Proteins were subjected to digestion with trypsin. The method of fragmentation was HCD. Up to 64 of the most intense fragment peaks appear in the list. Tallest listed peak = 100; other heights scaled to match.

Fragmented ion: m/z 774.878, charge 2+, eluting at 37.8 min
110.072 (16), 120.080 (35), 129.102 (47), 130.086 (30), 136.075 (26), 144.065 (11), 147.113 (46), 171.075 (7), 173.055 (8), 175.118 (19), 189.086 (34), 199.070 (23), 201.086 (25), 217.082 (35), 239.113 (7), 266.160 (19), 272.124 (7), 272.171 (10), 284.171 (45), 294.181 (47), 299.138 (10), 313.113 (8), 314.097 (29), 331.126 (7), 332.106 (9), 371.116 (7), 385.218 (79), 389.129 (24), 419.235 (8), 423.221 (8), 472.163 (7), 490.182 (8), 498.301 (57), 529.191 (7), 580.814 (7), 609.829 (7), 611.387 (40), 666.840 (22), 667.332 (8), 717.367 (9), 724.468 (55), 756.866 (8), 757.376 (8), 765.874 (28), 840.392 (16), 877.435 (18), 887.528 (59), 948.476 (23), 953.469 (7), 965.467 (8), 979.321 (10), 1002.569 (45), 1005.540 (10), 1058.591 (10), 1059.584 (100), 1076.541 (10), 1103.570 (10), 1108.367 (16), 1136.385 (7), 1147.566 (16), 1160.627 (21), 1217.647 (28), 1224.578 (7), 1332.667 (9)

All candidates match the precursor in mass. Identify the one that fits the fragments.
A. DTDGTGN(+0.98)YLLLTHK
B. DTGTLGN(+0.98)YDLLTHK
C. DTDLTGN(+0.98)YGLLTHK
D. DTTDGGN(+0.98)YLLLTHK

A. b and y ion matches: 19 for A, 9 for B, 11 for C and 14 for D.

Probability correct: 0.99
Interpreted peaks: y(9) (1059.584); y(3) (385.218); y(7) (887.528); y(4) (498.301); y(6) (724.468); y(1)-H2O (129.102); y(1) (147.113); y(8) (1002.569); y(2) (284.171); y(5) (611.387); b(2) (217.082); a(2) (189.086); y(1)-NH3 (130.086); b(3)-H2O (314.097); y(11) (1217.647); precursor-H2O^2 (765.874); imm(Y) (136.075); b(4) (389.129); b(2)-H2O (199.070); y(12)^2 (666.840); y(10) (1160.627); y(2)-H2O (266.160); imm(H) (110.072); y(12) (1332.667); y(13)^2 (717.367); b(3) (332.106); b(5) (490.182); int. DG (173.055); int. TH (239.113); b(5)-H2O (472.163); b(6)-H2O (529.191); y(10)^2 (580.814); int. DGTG (331.126); b(4)-H2O (371.116)